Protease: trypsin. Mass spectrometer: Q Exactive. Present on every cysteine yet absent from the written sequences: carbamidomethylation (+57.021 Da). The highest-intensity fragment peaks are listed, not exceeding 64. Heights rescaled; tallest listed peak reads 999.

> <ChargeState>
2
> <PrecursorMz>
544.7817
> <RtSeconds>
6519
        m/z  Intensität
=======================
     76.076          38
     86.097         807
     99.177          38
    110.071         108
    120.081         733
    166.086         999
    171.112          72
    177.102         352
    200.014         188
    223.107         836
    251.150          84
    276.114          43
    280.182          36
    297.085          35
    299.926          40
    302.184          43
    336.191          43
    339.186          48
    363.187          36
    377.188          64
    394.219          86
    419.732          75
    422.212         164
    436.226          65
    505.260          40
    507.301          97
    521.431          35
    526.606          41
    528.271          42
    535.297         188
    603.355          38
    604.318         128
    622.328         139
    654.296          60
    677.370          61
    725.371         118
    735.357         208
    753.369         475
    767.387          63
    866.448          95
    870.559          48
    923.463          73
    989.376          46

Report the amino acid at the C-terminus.
It is phenylalanine (F).

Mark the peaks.
166.086 [y1] | 223.107 [y2] | 86.097 [Imm-L/I] | 120.081 [Imm-F] | 753.369 [b7] | 735.357 [b7-H2O] | 535.297 [b5] | 422.212 [b4] | 622.328 [b6] | 604.318 [b6-H2O] | 725.371 [a7] | 110.071 [Imm-H] | 507.301 [a5] | 866.448 [b8] | 394.219 [a4] | 251.150 [internal HI] | 171.112 [internal IG] | 436.226 [internal GQHI] | 377.188 [b7++] | 336.191 [y3]

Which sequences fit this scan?
1) VGQHISMIGF (99%)